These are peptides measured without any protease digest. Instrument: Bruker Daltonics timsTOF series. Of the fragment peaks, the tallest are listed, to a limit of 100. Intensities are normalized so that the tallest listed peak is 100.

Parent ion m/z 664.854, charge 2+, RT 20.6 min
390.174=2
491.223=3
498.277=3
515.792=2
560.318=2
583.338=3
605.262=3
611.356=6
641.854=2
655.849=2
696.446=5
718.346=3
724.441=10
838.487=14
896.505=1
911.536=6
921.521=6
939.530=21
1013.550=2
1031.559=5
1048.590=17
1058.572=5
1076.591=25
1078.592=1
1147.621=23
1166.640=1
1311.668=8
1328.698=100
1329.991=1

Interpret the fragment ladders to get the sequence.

The precursor has m/z 664.854 and charge 2+, which gives a neutral mass of 1327.693 Da.

Stepping through the y ions from the C-terminus, beginning from water plus a proton (19.018):
y? 390.174: +371.156 = a gap that this step does not resolve
y? 491.223: +101.049 = T
y? 605.262: +114.039 = N
y? 718.346: +113.084 = L/I
y? 1058.572: +340.226 = a gap that this step does not resolve
From the last y ion to the whole peptide (MH+): 270.13 = a gap (could be N + R, in either order)

From a start of one proton (1.007), the b ions read from the N-terminal end:
b? 498.277: +497.270 = a gap that this step does not resolve
b? 611.356: +113.079 = L/I
b? 724.441: +113.085 = L/I
b? 838.487: +114.046 = N
b? 939.530: +101.043 = T
b? 1076.591: +137.061 = H
b? 1147.621: +71.030 = A
How far from the last b ion to MH+ minus water? 163.07 = Y

Given the precursor mass, the b ion at 498.277 and the y ion at 1058.572 break bonds that are 227.14 apart: a gap (could be A + R, or L/I + N, or Q + V, in either order)

Reading, N- to C-terminus: <270.13><227.14>LLNTHAY (unresolved stretches are given as masses). L = Leu or Ile.

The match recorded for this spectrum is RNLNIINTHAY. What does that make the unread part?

Gap 270.13 -> RN (270.144)
Gap 227.14 -> LN (227.127)
Calculated mass 1327.700 Da; observed 1327.693 Da.

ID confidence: firm
Fragment assignments:
390.174  y3
491.223  y4
498.277  b4
605.262  y5
611.356  b5
655.849  precursor-H2O++
696.446  a6
718.346  y6
724.441  b6
838.487  b7
911.536  a8
921.521  b8-H2O
939.530  b8
1048.590  a9
1058.572  y9
1076.591  b9
1147.621  b10
1328.698  precursor